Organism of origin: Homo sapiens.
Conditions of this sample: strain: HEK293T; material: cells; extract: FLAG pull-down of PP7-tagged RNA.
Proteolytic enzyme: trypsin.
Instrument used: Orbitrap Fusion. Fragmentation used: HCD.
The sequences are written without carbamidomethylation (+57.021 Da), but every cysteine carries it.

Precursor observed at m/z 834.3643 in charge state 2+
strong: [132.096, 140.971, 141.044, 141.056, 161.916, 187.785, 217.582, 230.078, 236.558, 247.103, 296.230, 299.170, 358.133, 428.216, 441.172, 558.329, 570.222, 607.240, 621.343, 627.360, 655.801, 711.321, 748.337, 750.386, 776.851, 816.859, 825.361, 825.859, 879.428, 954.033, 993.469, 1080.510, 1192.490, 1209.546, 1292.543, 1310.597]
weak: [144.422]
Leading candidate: DGGQTESNEEGK(+8)ENR(+10) [99%]
Mods: a heavy SILAC label on K12 and a heavy SILAC label on R15; Theoretical neutral mass: 1666.7150 Da; Matched intensity: 70%; Precursor neutral mass: 1666.714 Da; Residues the ladder does not order: G11-K12, N14-R15
Matched peaks: 230.078 is b3 | 299.170 is y2 | 358.133 is b4 | 428.216 is y3 | 441.172 is b5-H2O | 570.222 is b6-H2O | 621.343 is y5 | 655.801 is y11 2+ | 711.321 is y12-NH3 2+ | 748.337 is y13 2+ | 750.386 is y6 | 776.851 is y14 2+ | 825.361 is precursor-H2O 2+ | 825.859 is precursor-NH3 2+ | 879.428 is y7 | 993.469 is y8 | 1080.510 is y9 | 1209.546 is y10 | 1310.597 is y11